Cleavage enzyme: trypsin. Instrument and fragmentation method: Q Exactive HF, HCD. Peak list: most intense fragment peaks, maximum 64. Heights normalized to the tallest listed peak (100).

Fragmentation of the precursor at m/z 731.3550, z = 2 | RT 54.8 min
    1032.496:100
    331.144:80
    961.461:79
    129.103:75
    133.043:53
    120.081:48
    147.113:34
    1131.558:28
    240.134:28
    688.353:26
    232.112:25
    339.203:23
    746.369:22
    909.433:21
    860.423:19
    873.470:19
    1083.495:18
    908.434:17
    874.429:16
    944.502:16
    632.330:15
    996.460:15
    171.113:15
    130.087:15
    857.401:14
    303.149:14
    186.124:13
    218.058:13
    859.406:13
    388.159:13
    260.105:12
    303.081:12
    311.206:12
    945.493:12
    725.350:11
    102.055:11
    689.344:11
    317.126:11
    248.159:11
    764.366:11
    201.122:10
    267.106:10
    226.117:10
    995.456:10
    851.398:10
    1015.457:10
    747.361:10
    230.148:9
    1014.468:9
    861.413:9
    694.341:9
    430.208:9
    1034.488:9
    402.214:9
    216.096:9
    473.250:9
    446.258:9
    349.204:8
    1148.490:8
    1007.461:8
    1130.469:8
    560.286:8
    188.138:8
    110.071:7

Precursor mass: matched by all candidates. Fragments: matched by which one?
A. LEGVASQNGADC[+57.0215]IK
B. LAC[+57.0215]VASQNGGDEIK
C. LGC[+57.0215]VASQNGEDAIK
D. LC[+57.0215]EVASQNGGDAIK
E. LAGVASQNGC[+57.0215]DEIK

The answer is C, LGC[+57.0215]VASQNGEDAIK.

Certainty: 0.99
Assignments: [(102.055, "immonium E"), (129.103, "y_1-H2O"), (130.087, "y_1-NH3"), (133.043, "immonium C(cam)"), (147.113, "y_1"), (171.113, "b_2"), (303.149, "a_3"), (317.126, "int GC[+57.0215]V"), (331.144, "b_3"), (402.214, "a_4"), (430.208, "b_4"), (446.258, "y_4"), (632.330, "y_6"), (746.369, "y_7"), (857.401, "y_8-NH3"), (874.429, "y_8"), (961.461, "y_9"), (1032.496, "y_10"), (1131.558, "y_11")]